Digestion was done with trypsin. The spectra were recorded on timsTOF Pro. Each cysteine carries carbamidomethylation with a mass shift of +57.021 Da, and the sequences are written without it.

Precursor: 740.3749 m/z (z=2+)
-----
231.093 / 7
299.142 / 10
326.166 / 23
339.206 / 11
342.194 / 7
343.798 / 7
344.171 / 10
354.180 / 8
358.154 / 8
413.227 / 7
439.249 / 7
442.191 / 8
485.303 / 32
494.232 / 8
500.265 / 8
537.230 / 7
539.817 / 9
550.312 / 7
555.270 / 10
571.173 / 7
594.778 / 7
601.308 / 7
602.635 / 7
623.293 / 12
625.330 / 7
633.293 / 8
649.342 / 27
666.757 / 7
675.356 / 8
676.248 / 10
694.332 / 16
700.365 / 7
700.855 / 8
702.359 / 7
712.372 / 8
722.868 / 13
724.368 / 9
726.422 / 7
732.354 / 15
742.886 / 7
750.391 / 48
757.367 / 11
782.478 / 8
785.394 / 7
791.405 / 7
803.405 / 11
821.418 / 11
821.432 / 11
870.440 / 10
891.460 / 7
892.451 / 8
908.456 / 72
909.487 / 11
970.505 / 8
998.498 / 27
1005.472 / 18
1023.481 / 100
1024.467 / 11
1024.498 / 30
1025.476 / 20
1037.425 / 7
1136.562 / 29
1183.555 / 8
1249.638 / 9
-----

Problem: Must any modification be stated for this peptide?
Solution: Yes, this peptide carries deamidation on N5.

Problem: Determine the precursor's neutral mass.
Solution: Using (m/z − 1.00728) × 2, the mass is 1478.735 Da.

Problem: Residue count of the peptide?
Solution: It contains 14 residues.

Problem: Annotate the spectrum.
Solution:
| m/z | ion |
|---|---|
| 649.342 | y6 |
| 750.391 | y7 |
| 821.432 | y8 |
| 908.456 | y9 |
| 1023.481 | y10 |
| 1136.562 | y11 |
| 1249.638 | y12 |
| 625.330 | y12^2 |
| 231.093 | b2 |
| 803.405 | y8-H2O |
| 1005.472 | y10-H2O |
| 326.166 | b3-H2O |
| 439.249 | b4-H2O |

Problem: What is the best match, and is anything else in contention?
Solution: ETLLN(deam)SATTSLNSK
Est. probability: 0.99

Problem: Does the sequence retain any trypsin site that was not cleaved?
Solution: It has none.

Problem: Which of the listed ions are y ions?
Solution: y6, y7, y8, y9, y10, y11 and y12.